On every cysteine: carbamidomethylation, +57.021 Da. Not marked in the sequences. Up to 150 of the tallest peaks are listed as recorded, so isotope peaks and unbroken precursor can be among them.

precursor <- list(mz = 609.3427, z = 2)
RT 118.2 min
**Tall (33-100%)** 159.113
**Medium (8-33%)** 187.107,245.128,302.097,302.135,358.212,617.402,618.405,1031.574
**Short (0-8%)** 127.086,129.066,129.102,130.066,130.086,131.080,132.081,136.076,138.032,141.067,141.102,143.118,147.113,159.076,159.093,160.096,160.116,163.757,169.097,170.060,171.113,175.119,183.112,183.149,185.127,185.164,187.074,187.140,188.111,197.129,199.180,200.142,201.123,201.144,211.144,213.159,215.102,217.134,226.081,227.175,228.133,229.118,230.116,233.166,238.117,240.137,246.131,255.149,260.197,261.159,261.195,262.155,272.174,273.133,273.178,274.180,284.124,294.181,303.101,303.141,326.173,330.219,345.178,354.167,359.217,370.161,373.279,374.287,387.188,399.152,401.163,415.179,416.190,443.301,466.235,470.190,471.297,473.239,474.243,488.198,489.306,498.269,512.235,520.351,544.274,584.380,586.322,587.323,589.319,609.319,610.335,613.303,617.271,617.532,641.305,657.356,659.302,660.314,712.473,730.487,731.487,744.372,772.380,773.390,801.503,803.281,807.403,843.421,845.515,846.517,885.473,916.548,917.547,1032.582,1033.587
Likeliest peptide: SVDADIPFLLK
P(correct): 99%
Mods: none; Formula: C57H92N12O17; Calculated monoisotopic mass: 1216.6703 Da; Mass error: +0.4 ppm; Intensity explained: 79%; Bond coverage: 9 of 10; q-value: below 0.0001; From protein: Cell division protein ZapD (zapD, Q1LIP2); Location: 238-248; Order not shown by the fragments: S1-V2
Assigned peaks: y(1)-18 (129.102); y(1)-17 (130.086); y(1) (147.113); a(2) (159.113); a(2) isotope (160.116); b(2)-18 (169.097); internal IP-28 (183.149); b(2) (187.107); b(2) isotope (188.111); internal LL-28 (199.180); internal DI-28 (201.123); internal IP (211.144); internal VD (215.102); internal PF-28 (217.134); internal LL (227.175); internal DI (229.118); internal FL-28 (233.166); internal PF (245.128); internal PF isotope (246.131); y(2) (260.197); internal FL (261.159); b(3)-18 (284.124); internal DAD (302.097); b(3) (302.135); internal DAD isotope (303.101); b(3) isotope (303.141); internal DIP (326.173); internal IPF (358.212); internal IPF isotope (359.217); y(3) (373.279); internal VDAD (401.163); internal DADI (415.179); b(5)-18 (470.190); internal IPFL (471.297); internal DIPF (473.239); internal DIPF isotope (474.243); b(5) (488.198); y(4) (520.351); y(5) (617.402); y(5) isotope (618.405); y(6) (730.487); y(6) isotope (731.487); y(7) (845.515); y(7) isotope (846.517); y(8) (916.548); y(8) isotope (917.547); y(9) (1031.574); y(9) isotope (1032.582); y(9) 2nd isotope (1033.587)

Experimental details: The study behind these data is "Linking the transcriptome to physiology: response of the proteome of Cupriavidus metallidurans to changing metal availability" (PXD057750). The sample derives from Cupriavidus metallidurans CH34. Cupriavidus metallidurans CH34 and its plasmid-free derivative AE104 were challenged with a toxic metal mix or starved of metals with EDTA and compared with untreated controls. Label-free bottom-up proteomics measured the proteome changes after 3 hours (1.5 cell duplications), in soluble and membrane fractions. Recorded for this sample: medium: Tris-buffered mineral salt medium with sodium gluconate. Proteins were proteolysed with trypsin. Spectra were acquired by HCD fragmentation; the instrument was Orbitrap Exploris 480.